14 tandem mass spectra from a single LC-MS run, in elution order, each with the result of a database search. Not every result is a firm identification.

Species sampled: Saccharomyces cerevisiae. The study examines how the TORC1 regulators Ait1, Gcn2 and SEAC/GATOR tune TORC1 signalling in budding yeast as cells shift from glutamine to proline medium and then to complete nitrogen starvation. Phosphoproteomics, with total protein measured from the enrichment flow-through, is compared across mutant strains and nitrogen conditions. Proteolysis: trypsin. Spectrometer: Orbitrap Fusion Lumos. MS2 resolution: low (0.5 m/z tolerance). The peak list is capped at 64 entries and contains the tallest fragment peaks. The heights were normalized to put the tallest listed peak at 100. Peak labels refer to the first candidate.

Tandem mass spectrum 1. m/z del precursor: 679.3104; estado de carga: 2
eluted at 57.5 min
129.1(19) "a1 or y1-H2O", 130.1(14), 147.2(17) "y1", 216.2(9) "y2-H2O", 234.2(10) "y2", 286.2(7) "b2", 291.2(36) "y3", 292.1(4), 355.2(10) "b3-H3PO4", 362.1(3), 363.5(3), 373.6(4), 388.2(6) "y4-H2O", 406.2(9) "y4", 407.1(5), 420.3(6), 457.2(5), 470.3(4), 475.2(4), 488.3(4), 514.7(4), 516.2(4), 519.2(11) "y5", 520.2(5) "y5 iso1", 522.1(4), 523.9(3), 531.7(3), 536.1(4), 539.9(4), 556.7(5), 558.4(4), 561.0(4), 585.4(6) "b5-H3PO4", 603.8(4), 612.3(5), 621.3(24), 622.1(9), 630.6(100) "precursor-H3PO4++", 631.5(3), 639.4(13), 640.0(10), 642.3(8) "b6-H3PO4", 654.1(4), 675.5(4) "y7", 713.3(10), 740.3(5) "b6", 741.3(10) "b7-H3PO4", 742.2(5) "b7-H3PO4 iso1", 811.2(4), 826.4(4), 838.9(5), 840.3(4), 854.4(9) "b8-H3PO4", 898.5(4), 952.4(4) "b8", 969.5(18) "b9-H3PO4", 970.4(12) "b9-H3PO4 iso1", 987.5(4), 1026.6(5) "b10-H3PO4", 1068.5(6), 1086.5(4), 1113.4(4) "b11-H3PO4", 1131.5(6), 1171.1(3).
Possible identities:
#1 RES[+79.9663]TEGVLDGSK (toss-up)
#2 REST[+79.9663]EGVLDGSK (toss-up)
The peaks do not settle the modification site.

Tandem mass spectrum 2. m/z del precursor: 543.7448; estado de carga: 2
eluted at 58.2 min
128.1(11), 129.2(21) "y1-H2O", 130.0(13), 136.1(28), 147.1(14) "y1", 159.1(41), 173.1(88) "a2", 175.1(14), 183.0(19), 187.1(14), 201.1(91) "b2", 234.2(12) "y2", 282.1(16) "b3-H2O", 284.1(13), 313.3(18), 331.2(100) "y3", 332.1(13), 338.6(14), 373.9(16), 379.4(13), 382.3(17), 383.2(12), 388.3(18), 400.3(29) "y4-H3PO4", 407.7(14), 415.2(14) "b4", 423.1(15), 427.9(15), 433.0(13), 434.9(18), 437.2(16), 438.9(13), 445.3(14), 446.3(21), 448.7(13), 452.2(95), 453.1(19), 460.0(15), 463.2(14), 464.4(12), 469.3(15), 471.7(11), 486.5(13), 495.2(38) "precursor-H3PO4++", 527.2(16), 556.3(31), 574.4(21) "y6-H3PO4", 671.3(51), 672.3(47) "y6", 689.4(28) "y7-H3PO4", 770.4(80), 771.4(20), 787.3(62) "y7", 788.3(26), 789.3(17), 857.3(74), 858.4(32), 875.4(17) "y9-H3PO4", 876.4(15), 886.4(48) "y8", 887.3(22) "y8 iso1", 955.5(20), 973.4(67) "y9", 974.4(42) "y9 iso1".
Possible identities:
#1 ISVDSSS[+79.9663]PSK (very likely)
#2 ISVDSS[+79.9663]SPSK (long shot)
The peaks do not settle the modification site.

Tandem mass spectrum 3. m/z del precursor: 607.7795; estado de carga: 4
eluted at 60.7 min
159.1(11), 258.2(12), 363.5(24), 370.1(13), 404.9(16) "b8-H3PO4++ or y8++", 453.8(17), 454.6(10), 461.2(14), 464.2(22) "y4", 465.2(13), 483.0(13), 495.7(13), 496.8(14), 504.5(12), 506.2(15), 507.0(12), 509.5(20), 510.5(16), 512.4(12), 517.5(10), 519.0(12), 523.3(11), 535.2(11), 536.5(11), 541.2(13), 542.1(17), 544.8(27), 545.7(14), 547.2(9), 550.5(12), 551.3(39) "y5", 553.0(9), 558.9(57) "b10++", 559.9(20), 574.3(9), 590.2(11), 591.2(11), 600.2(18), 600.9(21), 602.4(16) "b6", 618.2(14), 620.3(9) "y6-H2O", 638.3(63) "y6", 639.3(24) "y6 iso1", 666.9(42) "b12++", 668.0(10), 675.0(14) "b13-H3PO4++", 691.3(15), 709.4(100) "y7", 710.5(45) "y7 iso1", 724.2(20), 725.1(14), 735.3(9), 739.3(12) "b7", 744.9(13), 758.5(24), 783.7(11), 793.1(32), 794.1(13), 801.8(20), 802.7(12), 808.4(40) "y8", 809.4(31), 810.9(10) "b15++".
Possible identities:
#1 RSDSGVHS[+79.9663]PITDNSSVASSTTSR (very likely)
#2 RSDSGVHSPIT[+79.9663]DNSSVASSTTSR (long shot)
The peaks do not settle the modification site.

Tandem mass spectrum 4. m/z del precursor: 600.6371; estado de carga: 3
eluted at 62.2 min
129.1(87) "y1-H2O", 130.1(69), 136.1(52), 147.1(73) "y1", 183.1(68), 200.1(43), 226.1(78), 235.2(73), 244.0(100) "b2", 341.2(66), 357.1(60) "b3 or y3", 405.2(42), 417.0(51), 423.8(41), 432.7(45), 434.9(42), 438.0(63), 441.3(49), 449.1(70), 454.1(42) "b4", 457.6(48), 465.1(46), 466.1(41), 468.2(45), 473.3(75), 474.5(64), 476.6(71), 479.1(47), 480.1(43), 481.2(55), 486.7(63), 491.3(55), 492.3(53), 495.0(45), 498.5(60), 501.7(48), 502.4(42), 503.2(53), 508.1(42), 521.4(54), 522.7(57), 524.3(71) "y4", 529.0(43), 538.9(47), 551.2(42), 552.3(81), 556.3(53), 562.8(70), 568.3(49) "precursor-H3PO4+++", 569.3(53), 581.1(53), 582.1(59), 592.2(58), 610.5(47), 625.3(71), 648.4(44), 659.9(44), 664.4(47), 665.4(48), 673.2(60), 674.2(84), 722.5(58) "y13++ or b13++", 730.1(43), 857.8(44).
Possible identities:
#1 ENLPHSVAGTRNS[+79.9663]PLK (very likely)
#2 ENLPHSVAGT[+79.9663]RNSPLK (long shot)
#3 ENLPHS[+79.9663]VAGTRNSPLK (long shot)
The peaks do not settle the modification site.

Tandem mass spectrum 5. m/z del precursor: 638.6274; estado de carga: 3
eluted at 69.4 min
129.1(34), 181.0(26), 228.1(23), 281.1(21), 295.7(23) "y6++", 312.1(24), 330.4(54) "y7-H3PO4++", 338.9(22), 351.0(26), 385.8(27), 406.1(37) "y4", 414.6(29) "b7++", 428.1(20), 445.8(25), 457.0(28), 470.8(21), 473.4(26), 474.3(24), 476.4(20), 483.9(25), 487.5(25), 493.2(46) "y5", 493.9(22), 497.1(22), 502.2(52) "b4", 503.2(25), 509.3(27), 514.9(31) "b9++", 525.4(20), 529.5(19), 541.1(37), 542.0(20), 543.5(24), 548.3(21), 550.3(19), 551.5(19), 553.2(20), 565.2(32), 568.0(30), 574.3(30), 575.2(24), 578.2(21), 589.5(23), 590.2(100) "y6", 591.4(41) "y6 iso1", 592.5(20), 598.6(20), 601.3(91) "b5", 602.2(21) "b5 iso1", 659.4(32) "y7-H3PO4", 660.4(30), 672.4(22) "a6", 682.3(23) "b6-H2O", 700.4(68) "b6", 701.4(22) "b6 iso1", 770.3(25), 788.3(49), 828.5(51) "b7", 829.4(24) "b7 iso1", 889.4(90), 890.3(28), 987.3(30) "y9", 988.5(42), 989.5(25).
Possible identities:
#1 KEEDVVQVTES[+79.9663]PSSGSR (near certain)

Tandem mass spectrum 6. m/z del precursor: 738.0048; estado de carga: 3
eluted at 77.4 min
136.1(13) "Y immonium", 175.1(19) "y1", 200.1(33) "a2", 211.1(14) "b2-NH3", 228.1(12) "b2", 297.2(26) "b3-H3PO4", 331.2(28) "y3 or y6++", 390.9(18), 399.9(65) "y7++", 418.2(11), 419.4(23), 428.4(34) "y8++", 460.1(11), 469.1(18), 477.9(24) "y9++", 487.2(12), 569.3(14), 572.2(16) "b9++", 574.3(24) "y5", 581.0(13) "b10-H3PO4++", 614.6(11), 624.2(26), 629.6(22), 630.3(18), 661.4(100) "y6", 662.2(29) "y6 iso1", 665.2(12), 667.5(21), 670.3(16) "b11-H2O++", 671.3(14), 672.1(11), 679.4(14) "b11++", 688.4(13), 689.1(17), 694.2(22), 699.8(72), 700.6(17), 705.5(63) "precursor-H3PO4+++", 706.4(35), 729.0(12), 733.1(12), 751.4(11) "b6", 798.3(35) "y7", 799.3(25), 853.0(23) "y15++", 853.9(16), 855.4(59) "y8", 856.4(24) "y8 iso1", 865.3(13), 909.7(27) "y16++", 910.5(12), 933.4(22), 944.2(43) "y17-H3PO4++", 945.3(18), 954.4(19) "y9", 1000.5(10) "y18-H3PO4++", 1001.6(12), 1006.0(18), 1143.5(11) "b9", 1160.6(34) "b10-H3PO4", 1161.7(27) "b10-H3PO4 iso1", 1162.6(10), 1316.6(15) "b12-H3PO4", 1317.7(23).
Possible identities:
#1 NLS[+79.9663]LSRDNYDVGHSNEGVR (near certain)

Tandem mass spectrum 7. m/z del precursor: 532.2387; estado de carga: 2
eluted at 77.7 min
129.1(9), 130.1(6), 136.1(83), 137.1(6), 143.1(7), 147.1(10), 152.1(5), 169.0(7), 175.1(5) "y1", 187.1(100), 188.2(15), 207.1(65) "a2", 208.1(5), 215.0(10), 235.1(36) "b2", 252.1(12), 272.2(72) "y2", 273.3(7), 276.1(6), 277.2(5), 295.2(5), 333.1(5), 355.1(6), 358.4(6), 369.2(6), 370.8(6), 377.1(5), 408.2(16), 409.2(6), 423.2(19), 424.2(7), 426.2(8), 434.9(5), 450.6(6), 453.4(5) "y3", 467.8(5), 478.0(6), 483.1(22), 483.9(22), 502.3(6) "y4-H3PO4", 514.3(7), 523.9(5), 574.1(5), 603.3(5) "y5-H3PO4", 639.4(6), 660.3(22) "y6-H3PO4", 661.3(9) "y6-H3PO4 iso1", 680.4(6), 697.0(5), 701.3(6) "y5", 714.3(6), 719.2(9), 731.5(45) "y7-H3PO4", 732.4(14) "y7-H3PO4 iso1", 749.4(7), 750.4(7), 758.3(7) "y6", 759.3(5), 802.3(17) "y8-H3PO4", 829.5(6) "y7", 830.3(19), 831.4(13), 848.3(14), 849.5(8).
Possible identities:
#1 YAAGTFT[+79.9663]PR (near certain)

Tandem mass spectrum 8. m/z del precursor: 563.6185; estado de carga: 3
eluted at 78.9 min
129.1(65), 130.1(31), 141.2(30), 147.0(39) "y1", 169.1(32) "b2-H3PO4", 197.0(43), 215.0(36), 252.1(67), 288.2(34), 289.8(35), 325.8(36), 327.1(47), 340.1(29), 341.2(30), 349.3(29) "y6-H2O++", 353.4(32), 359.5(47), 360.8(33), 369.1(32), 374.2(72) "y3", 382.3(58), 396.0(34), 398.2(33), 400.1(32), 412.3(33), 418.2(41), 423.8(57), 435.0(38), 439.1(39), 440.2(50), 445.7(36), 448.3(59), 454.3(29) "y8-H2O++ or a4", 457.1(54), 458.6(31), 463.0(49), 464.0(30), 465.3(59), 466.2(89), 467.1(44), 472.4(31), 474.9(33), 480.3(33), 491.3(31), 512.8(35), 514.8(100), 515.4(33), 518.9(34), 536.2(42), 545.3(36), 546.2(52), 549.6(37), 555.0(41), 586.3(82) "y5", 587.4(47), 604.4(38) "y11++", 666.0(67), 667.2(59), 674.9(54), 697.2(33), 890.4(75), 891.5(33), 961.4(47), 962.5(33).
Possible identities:
#1 S[+79.9663]VSKPNAPLEPDNIK (very likely)
#2 SVS[+79.9663]KPNAPLEPDNIK (long shot)
The peaks do not settle the modification site.

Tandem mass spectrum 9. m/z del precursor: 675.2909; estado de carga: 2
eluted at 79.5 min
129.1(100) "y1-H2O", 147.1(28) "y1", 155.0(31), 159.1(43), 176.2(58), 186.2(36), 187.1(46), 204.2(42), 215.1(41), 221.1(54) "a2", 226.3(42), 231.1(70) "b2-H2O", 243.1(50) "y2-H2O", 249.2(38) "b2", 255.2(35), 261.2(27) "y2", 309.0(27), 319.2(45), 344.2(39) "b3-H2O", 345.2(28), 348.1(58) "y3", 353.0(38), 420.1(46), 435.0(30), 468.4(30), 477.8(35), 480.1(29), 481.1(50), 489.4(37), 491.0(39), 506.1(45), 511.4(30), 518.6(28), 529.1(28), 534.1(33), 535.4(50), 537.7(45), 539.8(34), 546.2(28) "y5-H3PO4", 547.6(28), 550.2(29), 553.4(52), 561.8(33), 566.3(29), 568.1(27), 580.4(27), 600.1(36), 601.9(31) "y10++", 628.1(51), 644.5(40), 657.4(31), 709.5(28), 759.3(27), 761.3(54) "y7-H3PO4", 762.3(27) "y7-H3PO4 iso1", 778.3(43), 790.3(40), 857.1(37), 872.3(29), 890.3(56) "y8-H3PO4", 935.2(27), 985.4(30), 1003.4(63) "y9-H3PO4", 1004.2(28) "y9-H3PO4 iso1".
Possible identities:
#1 FTLETNS[+79.9663]ESNK (likely)
#2 FTLETNSES[+79.9663]NK (long shot)
The peaks do not settle the modification site.

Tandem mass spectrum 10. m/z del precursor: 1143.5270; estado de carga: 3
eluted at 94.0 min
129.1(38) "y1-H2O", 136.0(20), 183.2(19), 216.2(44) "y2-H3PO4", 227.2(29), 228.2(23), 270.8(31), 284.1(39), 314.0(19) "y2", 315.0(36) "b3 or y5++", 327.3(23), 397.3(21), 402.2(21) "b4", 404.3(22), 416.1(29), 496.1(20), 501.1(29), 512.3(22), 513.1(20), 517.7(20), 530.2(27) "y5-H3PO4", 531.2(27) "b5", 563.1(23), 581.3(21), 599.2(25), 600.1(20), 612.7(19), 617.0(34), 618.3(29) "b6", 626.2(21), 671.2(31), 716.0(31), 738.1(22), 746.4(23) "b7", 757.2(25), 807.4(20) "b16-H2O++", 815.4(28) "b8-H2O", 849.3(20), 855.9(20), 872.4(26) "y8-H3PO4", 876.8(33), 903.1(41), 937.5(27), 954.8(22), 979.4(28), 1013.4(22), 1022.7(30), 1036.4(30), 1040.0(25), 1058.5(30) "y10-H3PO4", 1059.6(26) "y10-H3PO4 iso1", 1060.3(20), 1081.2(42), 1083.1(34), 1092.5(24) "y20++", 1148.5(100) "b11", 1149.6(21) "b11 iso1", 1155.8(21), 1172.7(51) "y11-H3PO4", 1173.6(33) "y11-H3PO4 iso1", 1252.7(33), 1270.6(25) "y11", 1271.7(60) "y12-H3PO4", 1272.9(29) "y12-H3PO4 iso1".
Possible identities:
#1 KADSESKSEADPEGLSNSNIVNDADNINSIS[+79.9663]K (very likely)
#2 KADSESKSEADPEGLSNSNIVNDADNINS[+79.9663]ISK (long shot)
The peaks do not settle the modification site.

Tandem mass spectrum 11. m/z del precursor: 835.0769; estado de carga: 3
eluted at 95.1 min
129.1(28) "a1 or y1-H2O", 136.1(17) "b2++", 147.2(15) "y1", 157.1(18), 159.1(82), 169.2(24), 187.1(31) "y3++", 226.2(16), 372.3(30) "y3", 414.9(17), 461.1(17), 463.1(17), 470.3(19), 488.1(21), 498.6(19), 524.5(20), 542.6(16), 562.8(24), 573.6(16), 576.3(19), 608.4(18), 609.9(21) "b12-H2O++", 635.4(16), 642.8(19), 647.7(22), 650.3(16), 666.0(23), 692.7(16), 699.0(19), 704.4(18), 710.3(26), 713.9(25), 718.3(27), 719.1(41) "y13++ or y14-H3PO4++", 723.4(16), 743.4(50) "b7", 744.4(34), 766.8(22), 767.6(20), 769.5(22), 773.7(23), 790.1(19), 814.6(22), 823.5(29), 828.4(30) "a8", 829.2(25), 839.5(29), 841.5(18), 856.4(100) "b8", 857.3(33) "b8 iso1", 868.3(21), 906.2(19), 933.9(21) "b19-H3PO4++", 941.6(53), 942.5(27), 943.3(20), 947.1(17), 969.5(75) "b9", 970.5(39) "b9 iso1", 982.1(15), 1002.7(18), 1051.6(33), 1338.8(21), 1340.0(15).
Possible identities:
#1 RNQSSLGLIPVASATSNTS[+79.9663]S[+79.9663]PKK (toss-up)
#2 RNQSSLGLIPVASATSNT[+79.9663]SS[+79.9663]PKK (long shot)
#3 RNQSSLGLIPVAS[+79.9663]ATSNTSS[+79.9663]PKK (long shot)
#4 RNQSSLGLIPVASATS[+79.9663]NTSS[+79.9663]PKK (long shot)
The peaks do not settle the modification site.

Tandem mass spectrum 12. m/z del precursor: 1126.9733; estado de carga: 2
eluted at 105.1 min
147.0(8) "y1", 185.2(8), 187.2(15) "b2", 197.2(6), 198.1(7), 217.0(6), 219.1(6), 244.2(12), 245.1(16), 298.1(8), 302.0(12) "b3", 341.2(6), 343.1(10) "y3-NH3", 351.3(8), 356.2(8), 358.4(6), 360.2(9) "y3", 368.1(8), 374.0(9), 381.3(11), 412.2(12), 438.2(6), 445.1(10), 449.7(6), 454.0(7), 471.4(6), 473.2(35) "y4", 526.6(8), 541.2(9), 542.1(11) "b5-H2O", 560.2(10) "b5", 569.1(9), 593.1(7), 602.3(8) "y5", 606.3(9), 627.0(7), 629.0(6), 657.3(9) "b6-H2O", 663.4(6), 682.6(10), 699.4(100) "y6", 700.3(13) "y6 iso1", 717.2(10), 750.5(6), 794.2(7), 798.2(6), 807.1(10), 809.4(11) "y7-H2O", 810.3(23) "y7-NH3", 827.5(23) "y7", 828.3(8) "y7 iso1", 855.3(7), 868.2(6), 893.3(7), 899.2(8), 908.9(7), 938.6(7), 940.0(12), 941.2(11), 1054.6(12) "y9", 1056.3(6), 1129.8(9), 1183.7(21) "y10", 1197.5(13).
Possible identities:
#1 ADDEEDLS[+79.9663]DENIQPELRGQ (near certain)

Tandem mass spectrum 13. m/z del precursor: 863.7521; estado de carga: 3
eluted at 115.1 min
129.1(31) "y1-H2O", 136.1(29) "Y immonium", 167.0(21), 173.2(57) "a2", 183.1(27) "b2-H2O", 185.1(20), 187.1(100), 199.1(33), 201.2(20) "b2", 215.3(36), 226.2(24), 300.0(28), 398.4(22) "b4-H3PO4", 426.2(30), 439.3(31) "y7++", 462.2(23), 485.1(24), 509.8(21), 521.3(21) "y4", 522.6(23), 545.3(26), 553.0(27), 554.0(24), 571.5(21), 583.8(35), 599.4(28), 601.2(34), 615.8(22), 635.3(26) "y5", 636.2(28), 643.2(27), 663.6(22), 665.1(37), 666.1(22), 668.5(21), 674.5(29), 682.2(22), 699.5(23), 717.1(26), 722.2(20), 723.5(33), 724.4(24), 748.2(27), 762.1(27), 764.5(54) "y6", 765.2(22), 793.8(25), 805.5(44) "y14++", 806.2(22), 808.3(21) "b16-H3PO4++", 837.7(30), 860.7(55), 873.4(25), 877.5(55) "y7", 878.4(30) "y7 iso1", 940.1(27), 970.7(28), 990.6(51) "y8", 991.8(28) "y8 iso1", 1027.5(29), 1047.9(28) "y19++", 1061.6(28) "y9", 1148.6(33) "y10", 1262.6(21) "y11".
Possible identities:
#1 TVQS[+79.9663]PMGAQPSYNSAIIENAFRK (very likely)

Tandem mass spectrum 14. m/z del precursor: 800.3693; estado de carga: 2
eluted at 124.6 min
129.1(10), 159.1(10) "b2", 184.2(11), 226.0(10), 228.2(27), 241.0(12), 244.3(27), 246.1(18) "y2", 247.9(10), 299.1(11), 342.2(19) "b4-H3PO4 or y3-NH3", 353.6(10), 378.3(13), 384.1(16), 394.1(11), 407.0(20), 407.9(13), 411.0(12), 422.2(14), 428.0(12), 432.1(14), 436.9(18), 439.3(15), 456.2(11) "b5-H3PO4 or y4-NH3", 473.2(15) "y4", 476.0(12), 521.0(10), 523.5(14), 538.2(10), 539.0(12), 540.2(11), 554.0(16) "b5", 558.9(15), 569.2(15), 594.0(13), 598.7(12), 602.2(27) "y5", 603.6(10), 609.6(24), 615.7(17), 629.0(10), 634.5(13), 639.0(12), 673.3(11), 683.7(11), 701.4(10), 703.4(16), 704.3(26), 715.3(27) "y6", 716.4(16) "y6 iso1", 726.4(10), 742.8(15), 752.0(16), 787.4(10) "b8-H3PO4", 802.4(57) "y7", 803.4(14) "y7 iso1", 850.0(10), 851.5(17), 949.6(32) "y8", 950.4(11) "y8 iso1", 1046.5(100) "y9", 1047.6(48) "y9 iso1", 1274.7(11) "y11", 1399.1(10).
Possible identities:
#1 TGS[+79.9663]NNPFSLENIAR (very likely)
#2 T[+79.9663]GSNNPFSLENIAR (long shot)
The peaks do not settle the modification site.